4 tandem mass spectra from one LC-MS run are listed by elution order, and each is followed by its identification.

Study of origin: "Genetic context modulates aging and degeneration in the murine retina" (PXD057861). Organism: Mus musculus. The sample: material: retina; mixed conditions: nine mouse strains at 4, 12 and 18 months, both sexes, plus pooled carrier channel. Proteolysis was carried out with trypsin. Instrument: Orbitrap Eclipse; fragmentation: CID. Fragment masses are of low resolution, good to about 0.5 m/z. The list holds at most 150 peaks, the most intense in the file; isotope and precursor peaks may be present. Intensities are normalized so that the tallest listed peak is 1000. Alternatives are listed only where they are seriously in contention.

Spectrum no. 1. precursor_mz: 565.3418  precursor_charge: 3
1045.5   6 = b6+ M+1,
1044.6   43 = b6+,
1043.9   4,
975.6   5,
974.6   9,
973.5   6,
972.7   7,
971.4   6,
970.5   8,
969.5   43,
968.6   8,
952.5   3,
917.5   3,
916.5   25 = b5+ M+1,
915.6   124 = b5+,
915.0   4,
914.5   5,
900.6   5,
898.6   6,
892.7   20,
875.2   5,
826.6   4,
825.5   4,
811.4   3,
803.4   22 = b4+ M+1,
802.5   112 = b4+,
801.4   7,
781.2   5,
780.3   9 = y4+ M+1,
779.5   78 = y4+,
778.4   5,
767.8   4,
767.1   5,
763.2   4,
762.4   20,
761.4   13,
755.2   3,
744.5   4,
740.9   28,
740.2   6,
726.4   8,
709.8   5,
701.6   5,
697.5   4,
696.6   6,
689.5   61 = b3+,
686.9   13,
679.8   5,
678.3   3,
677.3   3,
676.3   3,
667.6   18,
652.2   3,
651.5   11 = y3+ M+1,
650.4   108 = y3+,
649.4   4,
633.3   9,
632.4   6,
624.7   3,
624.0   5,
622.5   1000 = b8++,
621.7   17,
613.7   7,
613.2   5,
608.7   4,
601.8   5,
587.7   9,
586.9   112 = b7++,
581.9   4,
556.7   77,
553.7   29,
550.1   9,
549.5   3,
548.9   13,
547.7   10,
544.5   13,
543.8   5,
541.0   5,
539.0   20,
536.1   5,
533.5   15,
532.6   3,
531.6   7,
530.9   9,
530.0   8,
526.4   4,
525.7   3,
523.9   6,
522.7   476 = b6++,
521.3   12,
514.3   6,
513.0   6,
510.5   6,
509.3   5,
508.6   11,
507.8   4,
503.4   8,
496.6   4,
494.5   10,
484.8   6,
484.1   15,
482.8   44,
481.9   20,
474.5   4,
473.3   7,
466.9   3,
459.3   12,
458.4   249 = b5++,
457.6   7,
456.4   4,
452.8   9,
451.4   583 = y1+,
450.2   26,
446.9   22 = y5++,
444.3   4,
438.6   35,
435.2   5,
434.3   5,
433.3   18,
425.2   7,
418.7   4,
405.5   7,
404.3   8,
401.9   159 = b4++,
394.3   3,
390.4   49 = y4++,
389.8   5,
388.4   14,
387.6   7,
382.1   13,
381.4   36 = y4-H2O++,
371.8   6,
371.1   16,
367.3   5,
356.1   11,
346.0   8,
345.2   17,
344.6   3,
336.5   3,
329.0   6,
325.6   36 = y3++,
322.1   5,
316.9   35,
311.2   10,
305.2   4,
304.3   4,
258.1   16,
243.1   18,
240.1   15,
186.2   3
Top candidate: [TMTpro]-QQQLLEQAK[TMTpro], probability 0.99
Modified residues: a TMTpro tag on the N-terminus and a TMTpro tag on K9

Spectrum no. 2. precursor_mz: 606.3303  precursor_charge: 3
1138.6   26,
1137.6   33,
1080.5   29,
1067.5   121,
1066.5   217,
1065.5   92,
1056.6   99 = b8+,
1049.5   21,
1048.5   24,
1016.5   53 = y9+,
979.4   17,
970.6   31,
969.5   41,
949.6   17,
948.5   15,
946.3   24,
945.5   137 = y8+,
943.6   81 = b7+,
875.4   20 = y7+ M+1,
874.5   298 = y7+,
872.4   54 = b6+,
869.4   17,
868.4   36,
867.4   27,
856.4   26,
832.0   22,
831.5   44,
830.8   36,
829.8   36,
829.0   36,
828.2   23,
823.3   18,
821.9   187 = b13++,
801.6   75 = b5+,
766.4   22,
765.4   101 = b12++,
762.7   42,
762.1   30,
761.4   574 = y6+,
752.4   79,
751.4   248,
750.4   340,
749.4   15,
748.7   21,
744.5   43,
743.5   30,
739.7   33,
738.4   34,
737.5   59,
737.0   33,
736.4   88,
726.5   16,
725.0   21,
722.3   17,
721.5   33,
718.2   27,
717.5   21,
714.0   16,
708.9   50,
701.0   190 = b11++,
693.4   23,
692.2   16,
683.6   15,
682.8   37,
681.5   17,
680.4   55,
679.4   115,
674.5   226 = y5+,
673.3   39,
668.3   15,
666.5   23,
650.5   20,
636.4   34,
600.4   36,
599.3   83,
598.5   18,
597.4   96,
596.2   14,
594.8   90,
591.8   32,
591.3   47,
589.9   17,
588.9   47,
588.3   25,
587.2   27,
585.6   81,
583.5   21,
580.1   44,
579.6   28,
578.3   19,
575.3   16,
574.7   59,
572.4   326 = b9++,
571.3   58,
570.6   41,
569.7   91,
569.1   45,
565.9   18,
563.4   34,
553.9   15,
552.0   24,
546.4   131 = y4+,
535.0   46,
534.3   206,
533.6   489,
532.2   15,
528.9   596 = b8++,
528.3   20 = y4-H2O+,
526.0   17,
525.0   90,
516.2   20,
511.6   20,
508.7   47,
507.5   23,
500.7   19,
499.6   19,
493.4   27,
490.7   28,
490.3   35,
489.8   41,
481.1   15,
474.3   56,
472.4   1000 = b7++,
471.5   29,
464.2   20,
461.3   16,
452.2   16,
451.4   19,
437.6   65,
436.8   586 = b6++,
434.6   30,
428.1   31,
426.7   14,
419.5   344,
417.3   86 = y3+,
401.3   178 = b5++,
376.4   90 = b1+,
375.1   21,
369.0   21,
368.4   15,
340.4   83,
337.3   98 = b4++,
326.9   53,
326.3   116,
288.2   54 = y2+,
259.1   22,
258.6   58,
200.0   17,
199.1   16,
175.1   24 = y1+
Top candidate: [TMTpro]-APEAQAAISQEELR, probability 0.99
Modified residues: a TMTpro tag on the N-terminus

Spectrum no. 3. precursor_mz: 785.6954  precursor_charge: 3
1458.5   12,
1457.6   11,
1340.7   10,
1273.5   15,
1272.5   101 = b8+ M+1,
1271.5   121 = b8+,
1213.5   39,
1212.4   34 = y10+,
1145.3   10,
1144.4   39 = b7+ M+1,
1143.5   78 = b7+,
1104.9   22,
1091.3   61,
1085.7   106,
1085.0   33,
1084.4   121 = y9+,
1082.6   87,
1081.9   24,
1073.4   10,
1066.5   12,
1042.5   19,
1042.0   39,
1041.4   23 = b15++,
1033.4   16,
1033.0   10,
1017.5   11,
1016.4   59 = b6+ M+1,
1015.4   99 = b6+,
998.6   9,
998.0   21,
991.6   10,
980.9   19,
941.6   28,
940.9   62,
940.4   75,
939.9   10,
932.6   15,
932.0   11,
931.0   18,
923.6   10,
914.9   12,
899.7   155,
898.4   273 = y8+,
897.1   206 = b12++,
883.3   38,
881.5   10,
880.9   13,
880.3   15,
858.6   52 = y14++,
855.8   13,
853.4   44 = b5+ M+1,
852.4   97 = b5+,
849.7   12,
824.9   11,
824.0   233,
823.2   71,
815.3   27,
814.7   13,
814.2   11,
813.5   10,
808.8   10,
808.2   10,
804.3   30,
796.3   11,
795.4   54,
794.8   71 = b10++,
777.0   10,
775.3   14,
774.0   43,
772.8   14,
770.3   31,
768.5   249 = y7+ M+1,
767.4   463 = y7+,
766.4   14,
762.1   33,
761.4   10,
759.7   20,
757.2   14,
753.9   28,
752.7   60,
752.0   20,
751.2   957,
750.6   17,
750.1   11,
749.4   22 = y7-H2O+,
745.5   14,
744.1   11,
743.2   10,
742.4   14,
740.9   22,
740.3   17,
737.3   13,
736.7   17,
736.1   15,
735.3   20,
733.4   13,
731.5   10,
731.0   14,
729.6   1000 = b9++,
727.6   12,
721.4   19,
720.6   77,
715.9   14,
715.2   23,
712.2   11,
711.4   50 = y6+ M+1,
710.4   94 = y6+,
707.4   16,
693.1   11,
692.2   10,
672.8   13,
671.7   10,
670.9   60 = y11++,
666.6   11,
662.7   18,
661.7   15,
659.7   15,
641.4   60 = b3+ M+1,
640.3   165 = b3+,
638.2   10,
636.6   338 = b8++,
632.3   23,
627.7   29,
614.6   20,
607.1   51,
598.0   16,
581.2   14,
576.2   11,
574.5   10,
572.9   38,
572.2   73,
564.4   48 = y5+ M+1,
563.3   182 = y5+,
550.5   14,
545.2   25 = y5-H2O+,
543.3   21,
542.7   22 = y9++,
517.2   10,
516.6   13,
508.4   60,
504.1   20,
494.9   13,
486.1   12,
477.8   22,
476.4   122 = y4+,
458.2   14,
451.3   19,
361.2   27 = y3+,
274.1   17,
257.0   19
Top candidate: [TMTpro]-GDYPDYQQWMGFSDSVR, probability 0.99
Modified residues: a TMTpro tag on the N-terminus

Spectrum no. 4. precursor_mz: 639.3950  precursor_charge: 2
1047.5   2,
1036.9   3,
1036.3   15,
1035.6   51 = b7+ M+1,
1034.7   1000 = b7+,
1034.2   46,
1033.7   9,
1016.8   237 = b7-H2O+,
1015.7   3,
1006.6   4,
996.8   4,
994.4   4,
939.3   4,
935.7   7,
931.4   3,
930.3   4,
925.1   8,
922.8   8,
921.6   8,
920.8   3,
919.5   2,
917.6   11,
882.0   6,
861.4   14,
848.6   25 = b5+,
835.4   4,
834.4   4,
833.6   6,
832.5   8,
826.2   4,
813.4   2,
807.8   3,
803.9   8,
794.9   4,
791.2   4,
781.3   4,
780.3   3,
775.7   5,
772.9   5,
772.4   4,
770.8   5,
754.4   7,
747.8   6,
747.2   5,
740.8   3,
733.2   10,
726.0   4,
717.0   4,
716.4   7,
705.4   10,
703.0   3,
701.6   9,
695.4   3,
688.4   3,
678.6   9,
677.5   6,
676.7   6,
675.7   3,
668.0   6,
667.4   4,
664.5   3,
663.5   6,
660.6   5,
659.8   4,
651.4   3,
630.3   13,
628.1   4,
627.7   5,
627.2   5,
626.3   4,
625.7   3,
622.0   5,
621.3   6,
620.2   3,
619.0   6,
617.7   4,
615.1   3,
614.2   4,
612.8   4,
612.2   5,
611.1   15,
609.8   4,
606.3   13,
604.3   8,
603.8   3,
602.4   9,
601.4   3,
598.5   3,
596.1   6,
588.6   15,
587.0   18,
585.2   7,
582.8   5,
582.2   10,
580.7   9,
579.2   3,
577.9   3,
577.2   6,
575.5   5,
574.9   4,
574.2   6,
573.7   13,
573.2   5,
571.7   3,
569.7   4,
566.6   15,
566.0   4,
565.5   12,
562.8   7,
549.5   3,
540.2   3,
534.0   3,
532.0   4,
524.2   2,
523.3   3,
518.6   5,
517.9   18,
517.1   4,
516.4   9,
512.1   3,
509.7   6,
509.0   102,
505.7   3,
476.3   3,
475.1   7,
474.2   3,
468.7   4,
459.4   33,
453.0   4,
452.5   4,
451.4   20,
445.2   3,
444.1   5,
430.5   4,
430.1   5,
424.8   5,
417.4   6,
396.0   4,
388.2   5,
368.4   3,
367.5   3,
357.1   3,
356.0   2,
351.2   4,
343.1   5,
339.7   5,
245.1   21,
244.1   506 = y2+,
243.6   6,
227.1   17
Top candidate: [TMTpro]-AVLLFSVPQ, probability 0.90
Modified residues: a TMTpro tag on the N-terminus